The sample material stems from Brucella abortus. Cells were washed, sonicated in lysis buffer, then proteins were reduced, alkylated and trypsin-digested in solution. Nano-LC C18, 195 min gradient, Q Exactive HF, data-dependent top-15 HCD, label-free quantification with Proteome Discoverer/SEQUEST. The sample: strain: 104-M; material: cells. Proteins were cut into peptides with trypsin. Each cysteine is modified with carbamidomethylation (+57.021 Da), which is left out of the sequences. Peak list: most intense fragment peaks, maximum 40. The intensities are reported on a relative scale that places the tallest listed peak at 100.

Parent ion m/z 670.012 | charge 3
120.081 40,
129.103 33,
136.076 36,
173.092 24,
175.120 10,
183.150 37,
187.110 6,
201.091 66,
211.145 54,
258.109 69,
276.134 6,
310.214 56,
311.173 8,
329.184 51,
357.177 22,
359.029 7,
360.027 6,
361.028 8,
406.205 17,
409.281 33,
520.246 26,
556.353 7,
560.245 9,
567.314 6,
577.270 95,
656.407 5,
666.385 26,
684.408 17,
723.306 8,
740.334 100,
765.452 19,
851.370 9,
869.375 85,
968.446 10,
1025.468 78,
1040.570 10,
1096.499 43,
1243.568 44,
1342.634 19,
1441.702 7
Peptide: AEGVPLVVFAGVEYGNGSSR, 0.99
PTMs: none; Calculated monoisotopic mass: 2007.0062 Da; From protein: Aconitate hydratase (acnA, Q57FS8); Position in protein: 763-782; Order not shown by the fragments: A1-E2, P5-L6, G17-S19
Fragment assignments:
imm. F	120.081
imm. Y	136.076
a2	173.092
y1	175.120
internal-PL-CO	183.150
b2	201.091
internal-PL	211.145
b3	258.109
internal-FAG	276.134
internal-VPL	310.214
a4	329.184
b4	357.177
y4	406.205
internal-VPLV	409.281
y5	520.246
internal-PLVVF	556.353
y6-NH3	560.245
b6	567.314
y6	577.270
b7	666.385
y7-NH3	723.306
y7	740.334
b8	765.452
y8-H2O	851.370
y8	869.375
y9	968.446
y10	1025.468
b11	1040.570
y11	1096.499
y12	1243.568
y13	1342.634
y14	1441.702